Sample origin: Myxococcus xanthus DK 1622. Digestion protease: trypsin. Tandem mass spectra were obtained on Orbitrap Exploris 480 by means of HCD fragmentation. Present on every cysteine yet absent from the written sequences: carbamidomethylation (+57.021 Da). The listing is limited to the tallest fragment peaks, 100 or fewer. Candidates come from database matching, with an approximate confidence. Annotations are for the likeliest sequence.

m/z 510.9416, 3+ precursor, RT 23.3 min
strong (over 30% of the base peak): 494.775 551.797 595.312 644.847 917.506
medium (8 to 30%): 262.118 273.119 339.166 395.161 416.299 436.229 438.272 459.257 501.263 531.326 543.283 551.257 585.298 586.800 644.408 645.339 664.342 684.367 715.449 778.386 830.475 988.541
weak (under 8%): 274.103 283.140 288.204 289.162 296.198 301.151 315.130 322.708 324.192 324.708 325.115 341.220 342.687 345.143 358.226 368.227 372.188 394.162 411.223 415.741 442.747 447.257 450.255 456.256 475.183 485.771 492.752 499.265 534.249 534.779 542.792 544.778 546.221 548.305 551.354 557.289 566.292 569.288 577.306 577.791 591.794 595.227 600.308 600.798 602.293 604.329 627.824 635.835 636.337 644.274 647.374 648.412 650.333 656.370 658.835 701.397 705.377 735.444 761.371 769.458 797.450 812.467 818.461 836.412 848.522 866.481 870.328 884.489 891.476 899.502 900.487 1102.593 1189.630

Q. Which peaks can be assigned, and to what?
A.
y2 +LR: 288.20
y3 +K: 416.30
y4 +D: 531.33
y5 +L: 644.41
y5++: 322.71
y6 +A: 715.45
y6++: 358.23
y7 +D: 830.48
y7++: 415.74
y8 +S: 917.51
y8++: 459.26
y9 +A: 988.54
y9++: 494.78
y10 +N: 1102.59
y10++: 551.80
y11++ +S: 595.31
y12++ +V: 644.85
y13++ +L: 701.40
b5: 543.28
y7-H2O: 812.47
y8-H2O: 899.50
y8-NH3: 900.49
y8-H2O++: 450.26
y9-H2O++: 485.77
y10-H2O++: 542.79
y11-NH3++: 586.80
y12-NH3++: 636.34
b3-H2O: 324.19
b4-H2O: 411.22
int. SNA: 273.12
int. ASD: 274.10
int. VSN-H2O: 283.14
int. VSN: 301.15
int. ASDA: 345.14
int. VSNA: 372.19

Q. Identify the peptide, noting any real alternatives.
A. ELVSNASDALDKLR
Estimated confidence: near certain
Probable second peptide in the scan: REAVEVLSPLPPPK [z=3] - y3 341.22, y4 438.27, b4 456.26, y5 551.35, b5 585.30, y6 648.41, b6 684.37, y7 735.44, b7 797.45, y8 848.52, b8 884.49